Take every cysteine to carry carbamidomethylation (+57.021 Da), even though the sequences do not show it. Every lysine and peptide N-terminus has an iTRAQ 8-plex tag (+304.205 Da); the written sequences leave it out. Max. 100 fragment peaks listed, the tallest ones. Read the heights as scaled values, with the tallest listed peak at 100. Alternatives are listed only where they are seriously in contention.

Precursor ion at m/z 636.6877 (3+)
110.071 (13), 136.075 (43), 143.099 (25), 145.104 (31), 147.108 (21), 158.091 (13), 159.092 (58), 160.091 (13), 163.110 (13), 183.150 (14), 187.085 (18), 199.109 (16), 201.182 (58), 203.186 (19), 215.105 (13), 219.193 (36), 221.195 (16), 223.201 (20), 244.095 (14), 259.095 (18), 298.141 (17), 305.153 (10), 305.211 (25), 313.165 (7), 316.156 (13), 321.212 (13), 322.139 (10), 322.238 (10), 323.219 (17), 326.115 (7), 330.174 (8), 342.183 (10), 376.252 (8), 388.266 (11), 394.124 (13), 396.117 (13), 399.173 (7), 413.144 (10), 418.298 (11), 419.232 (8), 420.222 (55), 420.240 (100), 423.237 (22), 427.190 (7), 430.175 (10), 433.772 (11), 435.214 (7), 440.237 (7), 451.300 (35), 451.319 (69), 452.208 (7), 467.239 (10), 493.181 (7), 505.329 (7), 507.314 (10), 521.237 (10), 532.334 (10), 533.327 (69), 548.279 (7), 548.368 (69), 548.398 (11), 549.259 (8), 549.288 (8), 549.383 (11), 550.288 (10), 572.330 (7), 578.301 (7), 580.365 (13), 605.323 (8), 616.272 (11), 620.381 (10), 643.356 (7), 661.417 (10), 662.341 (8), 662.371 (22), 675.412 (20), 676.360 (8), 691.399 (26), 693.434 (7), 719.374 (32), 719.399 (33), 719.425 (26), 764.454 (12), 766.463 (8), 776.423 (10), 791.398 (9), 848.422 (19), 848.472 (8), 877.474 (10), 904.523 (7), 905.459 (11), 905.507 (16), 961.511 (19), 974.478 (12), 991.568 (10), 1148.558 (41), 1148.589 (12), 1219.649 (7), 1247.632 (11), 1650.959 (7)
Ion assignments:
m/z 451.319: y1 +K
m/z 548.368: y2 +P
m/z 420.240: b1 +D
m/z 533.327: b2 +I
m/z 719.399: b3 +W
m/z 1148.558: b6 +WQD
m/z 1247.632: b7 +V
m/z 505.329: a2
m/z 691.399: a3
m/z 159.092: immonium W
m/z 305.211: intact tag
Assignment: DIWWQDVIPK - 99%
Calculated monoisotopic mass: 1907.0766 Da; Precursor error: -18.5 ppm; Bond coverage: 7 of 9; Stretches of unproven order: W4-D6

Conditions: The sample analysed here came from Arachis hypogaea. Digest: trypsin. The mass spectrometer used for acquisition was TripleTOF 5600.